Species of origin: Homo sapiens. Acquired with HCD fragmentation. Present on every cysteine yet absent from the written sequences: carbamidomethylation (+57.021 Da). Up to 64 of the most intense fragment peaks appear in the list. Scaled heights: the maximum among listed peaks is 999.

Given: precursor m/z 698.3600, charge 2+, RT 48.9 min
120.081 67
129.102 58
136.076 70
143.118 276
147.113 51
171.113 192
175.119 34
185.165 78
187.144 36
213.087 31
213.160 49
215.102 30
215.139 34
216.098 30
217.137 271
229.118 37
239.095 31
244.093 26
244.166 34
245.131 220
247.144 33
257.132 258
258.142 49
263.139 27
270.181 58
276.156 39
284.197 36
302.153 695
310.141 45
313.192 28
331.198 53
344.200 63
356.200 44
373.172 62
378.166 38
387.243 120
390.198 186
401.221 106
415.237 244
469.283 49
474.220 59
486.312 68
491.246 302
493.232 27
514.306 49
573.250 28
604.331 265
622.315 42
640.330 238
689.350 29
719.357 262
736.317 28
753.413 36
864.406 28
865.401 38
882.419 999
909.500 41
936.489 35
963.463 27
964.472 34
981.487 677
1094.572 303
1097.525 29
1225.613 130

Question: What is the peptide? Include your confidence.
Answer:
* GIMLVYDITNEK (almost certain)

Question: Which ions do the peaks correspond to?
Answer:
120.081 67 ?
129.102 58 y1-H2O
136.076 70 imm. Y
143.118 276 a2
147.113 51 y1
171.113 192 b2
175.119 34 ?
185.165 78 int LV-CO
187.144 36 int IT-CO
213.087 31 ?
213.160 49 int LV
215.102 30 ?
215.139 34 int IT
216.098 30 int TN
217.137 271 int IM-CO
229.118 37 int DI
239.095 31 ?
244.093 26 int NE
244.166 34 ?
245.131 220 int IM
247.144 33 ?
257.132 258 ?
258.142 49 y2-H2O
263.139 27 int VY
270.181 58 ?
276.156 39 y2
284.197 36 ?
302.153 695 b3
310.141 45 ?
313.192 28 ?
331.198 53 ?
344.200 63 int MLV
356.200 44 ?
373.172 62 y3-NH3
378.166 38 int VYD
387.243 120 a4
390.198 186 y3
401.221 106 ?
415.237 244 b4
469.283 49 ?
474.220 59 y4-NH3
486.312 68 a5
491.246 302 y4
493.232 27 int YDIT
514.306 49 b5
573.250 28 ?
604.331 265 y5
622.315 42 ?
640.330 238 ?
689.350 29 ?
719.357 262 y6
736.317 28 ?
753.413 36 ?
864.406 28 y7-H2O
865.401 38 y7-NH3
882.419 999 y7
909.500 41 ?
936.489 35 ?
963.463 27 ?
964.472 34 ?
981.487 677 y8
1094.572 303 y9
1097.525 29 ?
1225.613 130 y10

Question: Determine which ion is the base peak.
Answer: The peak at m/z 882.419 is y7: the last 7 residues (YDITNEK), charge 1+.

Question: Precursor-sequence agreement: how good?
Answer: The calculated m/z equals 698.3631; accordingly, the error equals -4.4 ppm.

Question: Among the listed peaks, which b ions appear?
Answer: b2, b3, b4 and b5.